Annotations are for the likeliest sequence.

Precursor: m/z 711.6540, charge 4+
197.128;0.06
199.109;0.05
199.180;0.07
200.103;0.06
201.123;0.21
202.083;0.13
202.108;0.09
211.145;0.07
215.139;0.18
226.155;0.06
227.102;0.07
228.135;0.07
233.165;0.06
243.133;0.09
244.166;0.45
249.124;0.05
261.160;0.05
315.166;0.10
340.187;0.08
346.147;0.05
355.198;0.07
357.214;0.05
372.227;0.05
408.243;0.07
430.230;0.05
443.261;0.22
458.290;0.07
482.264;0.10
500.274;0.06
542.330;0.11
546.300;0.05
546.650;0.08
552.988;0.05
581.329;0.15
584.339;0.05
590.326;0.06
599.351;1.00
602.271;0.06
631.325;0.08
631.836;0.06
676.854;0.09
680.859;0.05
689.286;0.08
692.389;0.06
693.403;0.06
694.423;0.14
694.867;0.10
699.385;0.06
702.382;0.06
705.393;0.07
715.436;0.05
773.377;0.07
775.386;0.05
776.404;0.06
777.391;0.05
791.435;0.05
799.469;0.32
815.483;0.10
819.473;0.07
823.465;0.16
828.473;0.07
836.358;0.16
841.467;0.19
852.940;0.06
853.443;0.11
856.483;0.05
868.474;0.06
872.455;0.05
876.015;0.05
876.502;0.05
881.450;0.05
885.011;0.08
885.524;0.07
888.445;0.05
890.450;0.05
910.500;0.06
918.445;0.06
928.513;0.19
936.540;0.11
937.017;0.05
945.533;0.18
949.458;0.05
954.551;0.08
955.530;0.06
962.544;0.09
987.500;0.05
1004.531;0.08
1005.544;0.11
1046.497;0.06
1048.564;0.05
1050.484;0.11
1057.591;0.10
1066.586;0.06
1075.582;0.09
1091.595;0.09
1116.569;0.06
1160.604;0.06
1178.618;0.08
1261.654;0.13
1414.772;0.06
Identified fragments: y2 at 244.166, y3 at 372.227, y4 at 443.261, y5 at 542.330, y8 at 799.469, y9 at 928.513, y10 at 1075.582, y13 at 1414.772, y14^2 at 776.404, y17^2 at 945.533, b2 at 243.133, b4 at 500.274, b7 at 841.467, b8 at 954.551, b14^2 at 828.473, b15^2 at 885.011, b18^2 at 1066.586, y2-H2O at 226.155, y3-NH3 at 355.198, y9-H2O at 910.500, y17-NH3^2 at 937.017, b4-H2O at 482.264, b5-H2O at 581.329, b6-H2O at 694.423, b7-H2O at 823.465, b8-H2O at 936.540, b14-H2O^2 at 819.473, b15-H2O^2 at 876.015, b15-NH3^2 at 876.502, b18-H2O^2 at 1057.591, a2 at 215.139, internal PE-CO at 199.109, internal AQ at 200.103, internal SL at 201.123, internal LP at 211.145, internal PE at 227.102, internal GVA at 228.135, internal LF-CO at 233.165, internal LF at 261.160, internal ELP at 340.187, internal KEV at 357.214
ID: EIKEVIELPIKHPELFESLGVAQPK (confident)
Modifications: none
Mass error: +0.9 ppm
Intensity explained: 47%
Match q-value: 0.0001
From protein: AAA+ ATPase domain-containing protein (Esi_0031_0072, D8LKV9)
Location: 152-176
Protein's organism: Ectocarpus siliculosus

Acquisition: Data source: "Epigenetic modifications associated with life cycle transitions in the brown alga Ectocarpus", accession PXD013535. Organism: Ectocarpus siliculosus. Sample details: strain: Ec32; material: histones from isolated nuclei; extract: acid-extracted histones, SDS-PAGE gel band, protease digest. Enzyme: trypsin. Fragmentation was carried out by HCD, with Q Exactive HF-X as the instrument.